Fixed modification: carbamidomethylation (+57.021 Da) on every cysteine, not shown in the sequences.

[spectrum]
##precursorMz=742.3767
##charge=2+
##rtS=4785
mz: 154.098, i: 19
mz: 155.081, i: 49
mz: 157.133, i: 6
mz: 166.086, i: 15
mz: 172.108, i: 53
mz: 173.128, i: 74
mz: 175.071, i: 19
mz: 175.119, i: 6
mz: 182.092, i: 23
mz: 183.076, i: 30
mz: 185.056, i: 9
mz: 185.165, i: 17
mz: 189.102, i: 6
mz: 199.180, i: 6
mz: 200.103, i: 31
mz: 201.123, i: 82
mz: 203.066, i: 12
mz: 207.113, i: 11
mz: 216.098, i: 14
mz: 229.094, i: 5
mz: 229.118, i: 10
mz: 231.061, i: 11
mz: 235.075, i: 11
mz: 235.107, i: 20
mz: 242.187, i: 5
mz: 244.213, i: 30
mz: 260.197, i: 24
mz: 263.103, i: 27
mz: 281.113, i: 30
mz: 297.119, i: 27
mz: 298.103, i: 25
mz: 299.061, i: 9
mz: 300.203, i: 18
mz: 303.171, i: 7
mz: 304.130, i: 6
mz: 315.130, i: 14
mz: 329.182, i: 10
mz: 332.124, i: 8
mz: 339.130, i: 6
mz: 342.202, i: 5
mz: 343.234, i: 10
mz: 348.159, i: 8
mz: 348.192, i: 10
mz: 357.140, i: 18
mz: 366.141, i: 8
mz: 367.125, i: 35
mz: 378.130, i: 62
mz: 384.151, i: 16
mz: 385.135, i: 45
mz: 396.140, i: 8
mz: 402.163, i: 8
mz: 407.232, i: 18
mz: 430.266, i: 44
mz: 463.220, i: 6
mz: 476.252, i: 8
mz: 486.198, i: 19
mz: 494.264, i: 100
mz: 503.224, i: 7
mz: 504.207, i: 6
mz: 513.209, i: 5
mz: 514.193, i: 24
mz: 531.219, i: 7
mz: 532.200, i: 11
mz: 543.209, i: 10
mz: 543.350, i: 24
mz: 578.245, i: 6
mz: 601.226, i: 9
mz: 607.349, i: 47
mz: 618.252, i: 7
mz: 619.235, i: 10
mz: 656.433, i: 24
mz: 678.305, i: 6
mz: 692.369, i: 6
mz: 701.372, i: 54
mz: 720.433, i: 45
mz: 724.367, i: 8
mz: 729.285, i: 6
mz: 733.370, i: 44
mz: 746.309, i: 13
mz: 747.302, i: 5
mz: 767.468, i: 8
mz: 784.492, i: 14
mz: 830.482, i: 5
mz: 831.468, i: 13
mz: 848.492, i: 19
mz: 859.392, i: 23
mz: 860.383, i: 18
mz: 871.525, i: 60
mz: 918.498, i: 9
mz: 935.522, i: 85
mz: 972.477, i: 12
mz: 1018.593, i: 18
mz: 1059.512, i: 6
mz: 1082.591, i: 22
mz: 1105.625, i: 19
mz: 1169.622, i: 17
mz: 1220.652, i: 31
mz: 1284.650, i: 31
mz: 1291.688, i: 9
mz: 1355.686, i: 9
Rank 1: QADSFSQLISM(ox)LK (confidence 99%)
Formula: C64H106N16O22S; Precursor mass error: +0.0 ppm; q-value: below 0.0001; Taxon: Entamoeba histolytica; Neutral mass: 1482.739 Da; Residues the ladder does not order: L12-K13
Peaks accounted for: {"a(2)": 172.108, "int. IS-CO": 173.128, "int. DS-CO": 175.071, "b(2)-H2O": 182.092, "b(2)-NH3": 183.076, "int. DS-H2O": 185.056, "b(2)": 200.103, "int. IS": 201.123, "int. DS": 203.066, "int. SF-CO": 207.113, "int. SQ": 216.098, "int. SM(ox)": 235.075, "int. SF": 235.107, "y(2)-H2O": 242.187, "y(2)": 260.197, "b(3)-H2O": 297.119, "b(3)-NH3": 298.103, "b(3)": 315.130, "int. SQL": 329.182, "y(3)-CH4SO": 343.234, "int. ISM(ox)": 348.159, "b(4)-H2O": 384.151, "b(4)-NH3": 385.135, "b(4)": 402.163, "y(3)": 407.232, "y(4)-CH4SO": 430.266, "y(4)-H2O": 476.252, "y(4)": 494.264, "b(5)-H2O": 531.219, "b(5)-NH3": 532.200, "y(5)-CH4SO": 543.350, "y(5)": 607.349, "b(6)-H2O": 618.252, "b(6)-NH3": 619.235, "y(6)-CH4SO": 656.433, "y(6)": 720.433, "precursor-H2O++": 733.370, "b(7)-H2O": 746.309, "y(7)-CH4SO": 784.492, "y(7)-H2O": 830.482, "y(7)-NH3": 831.468, "y(7)": 848.492, "b(8)-H2O": 859.392, "b(8)-NH3": 860.383, "y(8)-CH4SO": 871.525, "y(8)-NH3": 918.498, "y(8)": 935.522, "b(9)-H2O": 972.477, "y(9)-CH4SO": 1018.593, "b(10)-H2O": 1059.512, "y(9)": 1082.591, "y(10)-CH4SO": 1105.625, "y(10)": 1169.622, "y(11)-CH4SO": 1220.652, "y(11)": 1284.650, "y(12)-CH4SO": 1291.688, "y(12)": 1355.686}

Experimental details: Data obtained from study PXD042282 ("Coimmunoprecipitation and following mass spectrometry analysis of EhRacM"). The sample is from Entamoeba histolytica HM-1:IMSS. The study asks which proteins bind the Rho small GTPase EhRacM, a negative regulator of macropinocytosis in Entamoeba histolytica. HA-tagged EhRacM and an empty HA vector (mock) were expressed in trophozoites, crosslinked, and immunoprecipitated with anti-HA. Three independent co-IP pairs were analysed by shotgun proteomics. Conditions of this sample: strain: HM-1:IMSS; material: trophozoites; genotype: HA-EhRacM overexpression; treatment: DSP crosslinking; medium: BIS medium; extract: anti-HA co-immunoprecipitation eluate. The protease used was trypsin. For these measurements the instrument was Orbitrap Fusion Lumos.